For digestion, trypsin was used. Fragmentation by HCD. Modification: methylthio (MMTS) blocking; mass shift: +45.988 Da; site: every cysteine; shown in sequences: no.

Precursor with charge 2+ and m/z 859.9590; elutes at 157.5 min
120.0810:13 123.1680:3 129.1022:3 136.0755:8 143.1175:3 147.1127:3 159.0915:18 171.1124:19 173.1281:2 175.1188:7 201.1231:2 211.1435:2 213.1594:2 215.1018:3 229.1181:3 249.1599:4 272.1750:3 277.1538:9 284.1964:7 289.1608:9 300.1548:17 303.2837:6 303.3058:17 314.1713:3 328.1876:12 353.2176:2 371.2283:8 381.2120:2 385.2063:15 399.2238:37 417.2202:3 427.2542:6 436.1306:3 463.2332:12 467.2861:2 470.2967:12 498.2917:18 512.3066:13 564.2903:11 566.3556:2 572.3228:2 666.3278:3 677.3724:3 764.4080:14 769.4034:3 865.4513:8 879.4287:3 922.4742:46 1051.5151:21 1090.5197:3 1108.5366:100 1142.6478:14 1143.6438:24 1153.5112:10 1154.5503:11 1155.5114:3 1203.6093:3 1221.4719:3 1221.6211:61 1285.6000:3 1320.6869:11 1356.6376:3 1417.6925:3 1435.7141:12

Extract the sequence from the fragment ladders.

The neutral mass calculated from the precursor m/z 859.9590 and charge 2+ is 1717.903 Da.

y series, C-terminal end first, starting from the mass of water plus a proton (19.018):
y1 175.1188: +156.1010 = R
y(n) 289.1608: +114.0420 = perhaps N, or G + G
y(n) 417.2202: +128.0594 = Q
y(n) 564.2903: +147.0701 = F
y(n) 677.3724: +113.0821 = L/I
y(n) 764.4080: +87.0356 = S
y(n) 865.4513: +101.0433 = T
y(n) 922.4742: +57.0229 = G
y(n) 1051.5151: +129.0409 = E
y(n) 1108.5366: +57.0215 = G
y(n) 1221.6211: +113.0845 = L/I
y(n) 1320.6869: +99.0658 = V
y(n) 1435.7141: +115.0272 = D
Gap from the last y ion to MH+: 283.20 = residues not identified by this step

Series: b; read from: N-terminus; start: a proton (1.007):
b2 171.1124: +170.1051 = a gap that could be A + V, or G + L/I
b3 284.1964: +113.0840 = L/I
b4 399.2238: +115.0274 = D
b5 498.2917: +99.0679 = V

From these steps alone: [170.1051]LDVLGEGTSLFQ[114.0420]R. L = Leu or Ile.

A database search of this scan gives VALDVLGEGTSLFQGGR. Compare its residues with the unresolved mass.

170.1051: VA, 170.106 by calculation
114.0420: GG, 114.043 by calculation
Whole peptide: calculated 1717.900 Da, measured 1717.903.

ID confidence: very strong, 99%
Peaks accounted for:
imm. F 120.0810
a2 143.1175
b2 171.1124
int SL-28 173.1281
y1 175.1188
int SL 201.1231
int VL 213.1594
int DV 215.1018
int LD 229.1181
b3 284.1964
y3 289.1608
int ALD 300.1548
int LDV 328.1876
a4 371.2283
b4-18 381.2120
int DVLG 385.2063
b4 399.2238
y4 417.2202
a5 470.2967
b5 498.2917
y5 564.2903
y6 677.3724
y7 764.4080
y8 865.4513
y9 922.4742
y10 1051.5151
y11-18 1090.5197
y11 1108.5366
y12-18 1203.6093
y12 1221.6211
y13 1320.6869
y14 1435.7141